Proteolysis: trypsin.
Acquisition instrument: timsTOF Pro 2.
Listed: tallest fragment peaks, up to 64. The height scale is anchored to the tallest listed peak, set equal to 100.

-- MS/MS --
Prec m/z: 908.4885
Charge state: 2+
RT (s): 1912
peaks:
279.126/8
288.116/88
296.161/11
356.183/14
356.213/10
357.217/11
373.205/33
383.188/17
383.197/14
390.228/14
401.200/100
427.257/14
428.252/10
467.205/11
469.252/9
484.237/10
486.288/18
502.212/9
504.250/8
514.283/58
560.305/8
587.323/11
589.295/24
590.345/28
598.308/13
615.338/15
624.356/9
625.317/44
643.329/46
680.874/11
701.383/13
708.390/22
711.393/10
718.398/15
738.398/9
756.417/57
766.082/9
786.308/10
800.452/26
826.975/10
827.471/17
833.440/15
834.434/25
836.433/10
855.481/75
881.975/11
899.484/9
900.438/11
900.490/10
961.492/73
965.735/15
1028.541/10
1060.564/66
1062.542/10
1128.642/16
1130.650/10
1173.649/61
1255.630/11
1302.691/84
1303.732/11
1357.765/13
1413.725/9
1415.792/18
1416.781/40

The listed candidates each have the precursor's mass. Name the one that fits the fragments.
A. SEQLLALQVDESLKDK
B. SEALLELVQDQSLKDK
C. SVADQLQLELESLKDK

B, that is, SEALLELVQDQSLKDK. Count of matched b and y ions: 4 for A, 18 for B and 2 for C.

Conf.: high, 99%
Peak annotations:
y3	390.228
y5	590.345
y6	718.398
y7	833.440
y8	961.492
y9	1060.564
y10	1173.649
y10++	587.323
y11	1302.691
y12	1415.792
y12++	708.390
y14++	800.452
b3	288.116
b4	401.200
b5	514.283
b6	643.329
b7	756.417
b8	855.481
y3-NH3	373.205
y4-NH3	486.288
y6-NH3	701.383
b4-H2O	383.188
b6-H2O	625.317
b7-H2O	738.398
a6	615.338
p-H2O++	899.484
int. EALL	427.257